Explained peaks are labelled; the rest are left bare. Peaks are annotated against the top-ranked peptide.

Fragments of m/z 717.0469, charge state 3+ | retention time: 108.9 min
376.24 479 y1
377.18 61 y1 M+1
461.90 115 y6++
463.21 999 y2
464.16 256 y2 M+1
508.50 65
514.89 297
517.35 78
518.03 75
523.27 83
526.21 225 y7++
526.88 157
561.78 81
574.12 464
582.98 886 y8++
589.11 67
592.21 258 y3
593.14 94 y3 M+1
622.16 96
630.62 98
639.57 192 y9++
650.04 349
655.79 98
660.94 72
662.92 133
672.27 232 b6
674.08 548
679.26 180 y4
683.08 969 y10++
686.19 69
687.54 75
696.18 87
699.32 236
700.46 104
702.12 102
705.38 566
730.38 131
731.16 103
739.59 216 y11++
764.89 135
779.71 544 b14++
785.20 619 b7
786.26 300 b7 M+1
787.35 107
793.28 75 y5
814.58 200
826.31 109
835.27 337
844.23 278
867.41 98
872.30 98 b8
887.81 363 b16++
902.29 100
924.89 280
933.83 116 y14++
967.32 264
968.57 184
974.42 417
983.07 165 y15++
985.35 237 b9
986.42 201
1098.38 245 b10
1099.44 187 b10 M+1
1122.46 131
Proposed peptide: AIVDC[+57.0215]IISIIEENSESK[+229.1629] (prob. 99%)
Chemical formula: C89[13C]4H158N21[15N]O33S
Monoisotopic mass: 2148.1187 Da
Precursor error: +0.1 ppm
Share of listed intensity explained: 53%
Bonds covered: 13 of 16
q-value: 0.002
Source protein: Coatomer subunit gamma-1 (Copg1, Q9QZE5)
Species: Mus musculus
Observed mass: 2148.119 Da

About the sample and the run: organism=Mus musculus. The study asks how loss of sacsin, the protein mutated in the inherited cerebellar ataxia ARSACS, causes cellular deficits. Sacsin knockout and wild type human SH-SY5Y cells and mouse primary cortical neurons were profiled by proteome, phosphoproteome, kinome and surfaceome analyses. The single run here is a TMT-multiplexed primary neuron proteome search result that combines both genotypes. The protease used was trypsin. Fragmentation: CID. Expect fragment mass errors of up to 0.5 m/z.